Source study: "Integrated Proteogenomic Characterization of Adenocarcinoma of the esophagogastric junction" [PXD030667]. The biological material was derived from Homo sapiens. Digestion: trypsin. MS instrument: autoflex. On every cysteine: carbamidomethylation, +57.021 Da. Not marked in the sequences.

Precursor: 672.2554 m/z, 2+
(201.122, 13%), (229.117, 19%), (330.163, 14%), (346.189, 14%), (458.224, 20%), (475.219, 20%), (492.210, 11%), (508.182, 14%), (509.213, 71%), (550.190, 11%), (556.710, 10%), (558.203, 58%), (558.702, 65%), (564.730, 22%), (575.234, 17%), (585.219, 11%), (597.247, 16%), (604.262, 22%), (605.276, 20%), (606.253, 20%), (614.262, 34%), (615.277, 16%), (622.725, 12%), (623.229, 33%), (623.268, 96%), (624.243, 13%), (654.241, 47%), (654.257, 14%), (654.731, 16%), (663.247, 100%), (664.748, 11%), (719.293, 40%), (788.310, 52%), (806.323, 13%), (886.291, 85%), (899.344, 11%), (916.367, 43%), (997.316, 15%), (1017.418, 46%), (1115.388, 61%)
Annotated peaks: y3 (346.189); y4 (475.219); y5 (604.262); y6 (719.293); y7 (886.291); y9 (1115.388); y9^2+ (558.203); y10^2+ (622.725); b2 (229.117); b3 (330.163); b4 (458.224); y7-H3PO4 (788.310); y8-H3PO4 (916.367); y8-NH3 (997.316); y9-H3PO4 (1017.418); y9-H3PO4^2+ (509.213); a2 (201.122); p-H3PO4^2+ (623.268); p-H2O^2+ (663.247); y9^2+ 13C (558.702)
Assignment: VETQS[Phospho]DEENGR
Reliability: very high, 99%
Molecular formula: C48H79N16O27P | Monoisotopic mass: 1342.5038 Da | Precursor error: -5.6 ppm | Intensity explained: 71% | Bonds covered: 8 of 10 | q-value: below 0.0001 | From protein: DNA-binding protein Ikaros (IKZF1, Q13422) | Residues whose order the peaks leave open: N9-R11